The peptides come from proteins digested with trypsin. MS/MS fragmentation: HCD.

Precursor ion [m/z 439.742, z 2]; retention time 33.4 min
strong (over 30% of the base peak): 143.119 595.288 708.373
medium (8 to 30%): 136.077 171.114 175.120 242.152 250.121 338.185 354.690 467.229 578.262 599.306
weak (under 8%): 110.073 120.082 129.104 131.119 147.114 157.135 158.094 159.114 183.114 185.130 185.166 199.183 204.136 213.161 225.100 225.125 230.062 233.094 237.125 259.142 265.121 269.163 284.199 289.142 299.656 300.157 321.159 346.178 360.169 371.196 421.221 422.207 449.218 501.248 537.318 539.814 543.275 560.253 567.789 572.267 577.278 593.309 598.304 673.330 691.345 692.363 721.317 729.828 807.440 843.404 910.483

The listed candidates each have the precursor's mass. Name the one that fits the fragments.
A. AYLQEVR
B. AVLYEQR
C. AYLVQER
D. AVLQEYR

(D)

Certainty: 0.99
What each peak is: 175.120 -> y1, 338.185 -> y2, 467.229 -> y3, 595.288 -> y4, 708.373 -> y5, 354.690 -> y5++, 807.440 -> y6, 171.114 -> b2, 284.199 -> b3, 158.094 -> y1-NH3, 321.159 -> y2-NH3, 449.218 -> y3-H2O, 577.278 -> y4-H2O, 578.262 -> y4-NH3, 289.142 -> y4-H2O++, 691.345 -> y5-NH3, 346.178 -> y5-NH3++, 143.119 -> a2, 185.166 -> internal-VL-CO, 213.161 -> internal-VL, 242.152 -> internal-LQ, 371.196 -> internal-LQE, 136.077 -> imm(Y)